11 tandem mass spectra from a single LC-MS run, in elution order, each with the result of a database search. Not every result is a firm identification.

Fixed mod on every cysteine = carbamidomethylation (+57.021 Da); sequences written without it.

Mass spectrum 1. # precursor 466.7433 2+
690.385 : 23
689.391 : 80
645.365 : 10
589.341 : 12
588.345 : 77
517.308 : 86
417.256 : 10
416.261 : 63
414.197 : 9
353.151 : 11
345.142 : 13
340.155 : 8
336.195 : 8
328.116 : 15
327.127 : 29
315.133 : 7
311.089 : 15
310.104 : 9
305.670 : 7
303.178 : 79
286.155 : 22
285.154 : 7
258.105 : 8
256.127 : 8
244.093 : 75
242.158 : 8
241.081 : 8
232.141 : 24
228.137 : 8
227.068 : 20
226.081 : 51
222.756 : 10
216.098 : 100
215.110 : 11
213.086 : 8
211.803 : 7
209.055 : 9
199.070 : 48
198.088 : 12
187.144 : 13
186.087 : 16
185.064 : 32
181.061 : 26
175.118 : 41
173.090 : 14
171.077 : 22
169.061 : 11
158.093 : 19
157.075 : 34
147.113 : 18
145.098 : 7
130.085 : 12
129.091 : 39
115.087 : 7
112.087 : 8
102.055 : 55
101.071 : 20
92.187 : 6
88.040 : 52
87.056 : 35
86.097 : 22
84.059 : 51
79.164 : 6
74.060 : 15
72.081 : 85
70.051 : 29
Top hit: NETATIAGR, probability 0.99
Matched intensity: 55% | From protein: Lysine--tRNA ligase (lysS, Q04LI2)
Labelled peaks: 216.098 [a2] | 517.308 [y5] | 689.391 [y7] | 303.178 [y3] | 588.345 [y6] | 244.093 [b2] | 416.261 [y4] | 102.055 [immonium E] | 226.081 [b2-H2O] | 175.118 [y1] | 87.056 [a1] | 327.127 [b3-H2O] | 232.141 [y2] | 86.097 [immonium L/I] | 227.068 [b2-NH3] | 158.093 [y1-NH3] | 74.060 [immonium T] | 328.116 [b3-NH3] | 173.090 [internal-TA] | 345.142 [b3] | 215.110 [y2-NH3] | 112.087 [immonium R-NH3] | 336.195 [y7-H2O²⁺] | 145.098 [internal-TA-CO]

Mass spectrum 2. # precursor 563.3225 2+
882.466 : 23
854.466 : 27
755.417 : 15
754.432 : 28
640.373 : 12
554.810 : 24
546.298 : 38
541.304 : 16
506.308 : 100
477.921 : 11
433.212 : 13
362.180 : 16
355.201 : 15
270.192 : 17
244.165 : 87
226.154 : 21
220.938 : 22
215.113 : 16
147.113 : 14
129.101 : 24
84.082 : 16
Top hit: RLPSSVNQPK, probability 0.99
Matched intensity: 54% | From protein: Elongation factor Tu (tuf, Q04N79)
Labelled peaks: 244.165 [y2] | 754.432 [b7] | 554.810 [prec-NH3²⁺] | 129.101 [y1-H2O] | 882.466 [b8] | 226.154 [y2-H2O] | 270.192 [b2] | 541.304 [b5] | 84.082 [immonium K-NH3] | 355.201 [y3-NH3] | 147.113 [y1] | 640.373 [b6]

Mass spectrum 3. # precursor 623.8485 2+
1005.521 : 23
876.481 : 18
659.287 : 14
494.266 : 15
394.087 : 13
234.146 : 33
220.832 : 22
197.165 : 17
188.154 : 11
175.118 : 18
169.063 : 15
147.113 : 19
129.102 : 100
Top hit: KLEGEITELSK, probability 0.90
Matched intensity: 61% | From protein: Peptidoglycan hydrolase PcsB (pcsB, A0A0H2ZQ76)
Labelled peaks: 129.102 [y1-H2O] | 234.146 [y2] | 1005.521 [y9] | 147.113 [y1] | 876.481 [y8]

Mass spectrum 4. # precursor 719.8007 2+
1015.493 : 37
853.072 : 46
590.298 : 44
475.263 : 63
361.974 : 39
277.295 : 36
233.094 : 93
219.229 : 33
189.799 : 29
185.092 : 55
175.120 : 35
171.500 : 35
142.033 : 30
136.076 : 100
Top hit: EMYDFYDKGDR, probability 0.90
Matched intensity: 50% | From protein: Histidine--tRNA ligase (hisS, Q04I50)
Labelled peaks: 136.076 [immonium Y] | 233.094 [a2] | 475.263 [y4] | 590.298 [y5] | 175.120 [y1]

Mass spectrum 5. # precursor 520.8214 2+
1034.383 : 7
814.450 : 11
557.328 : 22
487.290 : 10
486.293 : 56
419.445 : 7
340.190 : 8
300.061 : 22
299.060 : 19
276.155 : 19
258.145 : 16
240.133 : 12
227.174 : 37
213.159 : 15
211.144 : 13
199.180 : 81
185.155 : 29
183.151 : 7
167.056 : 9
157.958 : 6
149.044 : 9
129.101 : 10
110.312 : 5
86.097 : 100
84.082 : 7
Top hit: LLASVAPIEK, probability 0.90
Matched intensity: 69% | From protein: ATP-dependent DNA helicase (pcrA, A0A0H2ZN88)
Labelled peaks: 86.097 [immonium L/I] | 199.180 [a2] | 486.293 [y4] | 227.174 [b2] | 557.328 [y5] | 276.155 [y2] | 258.145 [y2-H2O] | 211.144 [internal-PI] | 129.101 [y1-H2O] | 84.082 [immonium K-NH3] | 183.151 [internal-PI-CO]

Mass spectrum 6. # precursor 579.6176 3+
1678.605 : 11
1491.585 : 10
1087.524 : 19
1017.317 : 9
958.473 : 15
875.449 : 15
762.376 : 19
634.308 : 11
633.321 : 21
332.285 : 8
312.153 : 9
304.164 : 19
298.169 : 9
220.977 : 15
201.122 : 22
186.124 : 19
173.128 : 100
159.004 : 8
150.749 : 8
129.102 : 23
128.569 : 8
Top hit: SIAEGKEM(ox)IESLEER, probability 0.90
Matched intensity: 66% | From protein: DNA-directed RNA polymerase subunit beta' (rpoC, Q04IK7)
Labelled peaks: 173.128 [a2] | 201.122 [b2] | 633.321 [y5] | 1087.524 [y9-CH4SO] | 186.124 [internal-GK] | 304.164 [y2] | 762.376 [y6] | 958.473 [b9-NH3] | 875.449 [y7]

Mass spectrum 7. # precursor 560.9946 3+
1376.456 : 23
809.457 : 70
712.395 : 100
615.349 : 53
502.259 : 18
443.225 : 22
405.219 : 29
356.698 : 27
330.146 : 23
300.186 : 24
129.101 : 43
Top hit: AKPYSIVIPPPNVTGK, probability 0.60
Labelled peaks: 712.395 [y7] | 809.457 [y8] | 615.349 [y6] | 129.101 [y1-H2O] | 356.698 [y7²⁺] | 443.225 [b4-NH3]

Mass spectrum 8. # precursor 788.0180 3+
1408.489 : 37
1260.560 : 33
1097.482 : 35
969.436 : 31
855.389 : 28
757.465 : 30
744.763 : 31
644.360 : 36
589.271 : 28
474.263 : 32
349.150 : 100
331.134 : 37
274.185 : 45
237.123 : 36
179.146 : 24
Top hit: NSFVTYENFYQNHEDAEVR, probability 0.90
Matched intensity: 61% | From protein: Oligoendopeptidase F, putative (SPD_1571, A0A0H2ZPT7)
Labelled peaks: 349.150 [b3] | 274.185 [y2] | 331.134 [b3-H2O] | 1097.482 [y9] | 1260.560 [y10] | 474.263 [y4] | 969.436 [y8] | 855.389 [y7]

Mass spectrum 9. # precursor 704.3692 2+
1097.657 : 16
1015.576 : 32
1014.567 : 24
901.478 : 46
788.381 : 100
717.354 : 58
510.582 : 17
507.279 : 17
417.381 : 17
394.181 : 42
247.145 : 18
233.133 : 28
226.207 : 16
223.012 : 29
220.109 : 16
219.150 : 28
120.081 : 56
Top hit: FVM(ox)LLAGEENIR, probability 0.90
Matched intensity: 49% | From protein: Aspartate--tRNA ligase (aspS, Q04I59)
Labelled peaks: 717.354 [y6] | 120.081 [immonium F] | 901.478 [y8] | 394.181 [b3] | 219.150 [a2] | 1014.567 [y9] | 247.145 [b2]

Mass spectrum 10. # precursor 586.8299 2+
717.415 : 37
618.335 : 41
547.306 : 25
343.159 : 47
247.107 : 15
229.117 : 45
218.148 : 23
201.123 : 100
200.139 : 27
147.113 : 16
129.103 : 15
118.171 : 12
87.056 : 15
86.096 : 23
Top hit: DLNLVATLDAK, probability 0.99
Matched intensity: 91% | From protein: UDP-glucose 6-dehydrogenase (cps2K, Q9ZIH8)
Labelled peaks: 201.123 [a2] | 343.159 [b3] | 229.117 [b2] | 618.335 [y6] | 717.415 [y7] | 200.139 [y2-H2O] | 547.306 [y5] | 218.148 [y2] | 86.096 [immonium L/I] | 147.113 [y1] | 87.056 [immonium N]

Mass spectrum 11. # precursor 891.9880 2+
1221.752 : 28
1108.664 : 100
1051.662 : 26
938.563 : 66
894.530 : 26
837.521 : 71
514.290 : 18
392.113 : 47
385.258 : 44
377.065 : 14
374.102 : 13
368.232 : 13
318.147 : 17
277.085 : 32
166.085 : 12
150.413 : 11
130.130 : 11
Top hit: AVM(ox)EDLGITPIIEPIR, probability 0.99
Matched intensity: 86% | From protein: Peptidase T (pepT, Q04KS5)
Labelled peaks: 1108.664 [y10] | 837.521 [y7] | 938.563 [y8] | 392.113 [internal-M(ox)ED] | 385.258 [y3] | 277.085 [internal-M(ox)E] | 1221.752 [y11] | 1051.662 [y9] | 514.290 [y4] | 318.147 [b3] | 374.102 [internal-M(ox)ED-H2O] | 368.232 [y3-NH3]

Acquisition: The study covers Streptococcus pneumoniae TIGR4 and Streptococcus pneumoniae D39. Sample details: strain: D39; genotype: wild type; material: cell lysate; extract: size-exclusion fractions 4-5, >10 kDa, SDS-PAGE band. Enzyme used for proteolysis: trypsin. Spectrometer: Q Exactive HF.